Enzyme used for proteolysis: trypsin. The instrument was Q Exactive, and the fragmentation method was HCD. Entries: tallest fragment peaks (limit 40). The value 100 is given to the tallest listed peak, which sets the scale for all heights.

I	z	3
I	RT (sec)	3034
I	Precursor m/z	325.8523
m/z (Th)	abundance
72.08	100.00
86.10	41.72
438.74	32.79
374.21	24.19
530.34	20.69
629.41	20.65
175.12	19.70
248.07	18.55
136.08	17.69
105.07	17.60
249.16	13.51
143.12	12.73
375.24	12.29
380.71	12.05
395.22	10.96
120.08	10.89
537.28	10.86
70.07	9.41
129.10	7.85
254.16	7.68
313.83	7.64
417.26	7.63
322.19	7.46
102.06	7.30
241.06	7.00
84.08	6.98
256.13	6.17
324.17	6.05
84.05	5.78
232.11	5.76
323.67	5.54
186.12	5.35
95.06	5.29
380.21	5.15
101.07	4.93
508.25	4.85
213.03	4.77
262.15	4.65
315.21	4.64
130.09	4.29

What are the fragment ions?
175.12 [y1+], 417.26 [y3+], 530.34 [y4+], 629.41 [y5+], 315.21 [y5++], 395.22 [y6++], 438.74 [y7++], 248.07 [int(SC(+57.02))], 72.08 [imm(V)], 84.08 [imm(K-NH3)], 86.10 [imm(L/I)]

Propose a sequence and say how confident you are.
VSC(+57.02)VLNKR - confident, 99%